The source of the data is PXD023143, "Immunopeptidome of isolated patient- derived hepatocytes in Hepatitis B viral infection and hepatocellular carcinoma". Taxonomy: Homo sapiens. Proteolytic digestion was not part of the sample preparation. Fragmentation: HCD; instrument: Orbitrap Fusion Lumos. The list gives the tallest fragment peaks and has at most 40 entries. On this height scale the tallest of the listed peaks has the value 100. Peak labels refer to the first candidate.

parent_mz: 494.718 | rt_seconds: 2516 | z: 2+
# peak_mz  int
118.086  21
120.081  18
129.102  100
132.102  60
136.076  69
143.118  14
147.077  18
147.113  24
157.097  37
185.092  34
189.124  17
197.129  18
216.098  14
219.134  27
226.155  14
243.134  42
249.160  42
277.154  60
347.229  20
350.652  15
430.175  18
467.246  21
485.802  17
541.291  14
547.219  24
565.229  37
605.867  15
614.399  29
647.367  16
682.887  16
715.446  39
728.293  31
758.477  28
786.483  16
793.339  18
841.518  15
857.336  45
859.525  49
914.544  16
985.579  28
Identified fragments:
132.102	y1
136.076	imm. Y
243.134	y2-H2O
547.219	b5-H2O
565.229	b5
728.293	b6
793.339	b7-CH4SO
857.336	b7
Top candidate: KDSM(+15.99)SYEL
Confidence: 90%
Other candidates: none
Share of listed intensity explained: 28%
Protein match: Cholesterol transporter ABCA5 (ABCA5, Q8WWZ7)
Species: Homo sapiens
Measured neutral mass: 987.421 Da
Order not fixed by the main ion series: K1-S5